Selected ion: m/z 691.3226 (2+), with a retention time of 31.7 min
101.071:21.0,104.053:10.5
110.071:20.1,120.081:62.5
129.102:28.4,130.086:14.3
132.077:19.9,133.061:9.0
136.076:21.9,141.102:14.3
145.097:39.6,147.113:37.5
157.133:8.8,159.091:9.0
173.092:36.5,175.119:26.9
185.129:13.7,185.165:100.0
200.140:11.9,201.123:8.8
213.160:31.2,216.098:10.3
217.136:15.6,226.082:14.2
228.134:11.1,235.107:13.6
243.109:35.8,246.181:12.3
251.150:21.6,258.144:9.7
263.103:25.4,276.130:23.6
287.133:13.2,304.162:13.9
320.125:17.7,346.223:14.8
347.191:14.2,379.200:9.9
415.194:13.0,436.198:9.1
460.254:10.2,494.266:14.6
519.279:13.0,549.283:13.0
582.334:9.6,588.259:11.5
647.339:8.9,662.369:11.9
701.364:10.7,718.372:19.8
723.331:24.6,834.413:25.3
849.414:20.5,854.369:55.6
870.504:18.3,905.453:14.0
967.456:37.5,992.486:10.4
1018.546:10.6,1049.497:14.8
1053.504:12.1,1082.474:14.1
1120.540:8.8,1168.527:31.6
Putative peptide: TANQLMNDFAEK (99%)
Modified residues: none
Theoretical neutral mass: 1380.6344 Da
Error: -2.7 ppm
Intensity explained: 34%
Bonds covered: 8 of 11
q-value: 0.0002
Protein match: DNA repair protein RAD50 (RAD50, Q92878)
Residues: 410-421
Species: Homo sapiens
Precursor neutral mass: 1380.631 Da
Peak identities:
120.081 → Imm-F
854.369 → y7
145.097 → a2
147.113 → y1
967.456 → y8
173.092 → b2
129.102 → y1-H2O
723.331 → y6
101.071 → Imm-Q
494.266 → y4
130.086 → y1-NH3
347.191 → y3
287.133 → b3
415.194 → b4
104.053 → Imm-M
258.144 → y2-H2O

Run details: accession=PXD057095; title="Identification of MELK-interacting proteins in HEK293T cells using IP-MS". The sample comes from Homo sapiens. Experimental condition: strain: HEK293T; material: cell lysate; extract: anti-FLAG immunoprecipitate, 3×FLAG peptide eluate; time: 48 h after transfection. The sample was digested using trypsin. Which instrument and fragmentation? Q Exactive HF and HCD.